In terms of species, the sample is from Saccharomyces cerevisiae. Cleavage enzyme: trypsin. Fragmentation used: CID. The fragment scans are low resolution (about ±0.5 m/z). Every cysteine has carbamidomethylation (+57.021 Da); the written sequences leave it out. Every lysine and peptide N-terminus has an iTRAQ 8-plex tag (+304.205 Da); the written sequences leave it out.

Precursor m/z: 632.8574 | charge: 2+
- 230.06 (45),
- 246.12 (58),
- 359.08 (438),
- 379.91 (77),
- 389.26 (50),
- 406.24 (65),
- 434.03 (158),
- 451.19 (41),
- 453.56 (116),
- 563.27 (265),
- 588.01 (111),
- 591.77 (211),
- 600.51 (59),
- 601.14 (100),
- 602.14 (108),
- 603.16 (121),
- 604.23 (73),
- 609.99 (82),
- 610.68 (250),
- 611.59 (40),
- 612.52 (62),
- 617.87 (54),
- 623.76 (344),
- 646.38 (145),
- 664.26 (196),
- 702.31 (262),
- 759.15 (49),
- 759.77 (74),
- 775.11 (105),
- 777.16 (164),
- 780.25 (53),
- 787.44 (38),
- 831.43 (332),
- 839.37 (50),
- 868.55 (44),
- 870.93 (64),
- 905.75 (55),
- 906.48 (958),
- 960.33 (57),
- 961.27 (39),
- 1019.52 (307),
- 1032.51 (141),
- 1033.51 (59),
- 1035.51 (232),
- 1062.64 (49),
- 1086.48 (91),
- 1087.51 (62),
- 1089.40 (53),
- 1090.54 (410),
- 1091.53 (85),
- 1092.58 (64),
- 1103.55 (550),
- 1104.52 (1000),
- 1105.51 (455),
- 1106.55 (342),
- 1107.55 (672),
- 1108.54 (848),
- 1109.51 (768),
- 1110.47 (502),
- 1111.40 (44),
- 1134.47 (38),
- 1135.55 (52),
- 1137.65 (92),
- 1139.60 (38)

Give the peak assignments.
{"246.12": "y2", "359.08": "y3", "406.24": "a1", "563.27": "b2", "623.76": "p-H2O^2", "646.38": "b3-H2O", "664.26": "b3", "702.31": "y6", "831.43": "y7", "906.48": "b5", "1019.52": "b6", "1090.54": "b7", "1091.53": "b7 iso1"}

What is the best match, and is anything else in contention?
EETIELAR (prob. 99%)

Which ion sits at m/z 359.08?
m/z: 359.08 | Ion: y3 | Description: the last 3 residues (LAR), charge 1+

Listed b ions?
b2, b3, b5, b6 and b7.

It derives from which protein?
Clathrin heavy chain (CHC1, P22137), residues 434 to 441.

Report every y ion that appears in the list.
y2, y3, y6 and y7.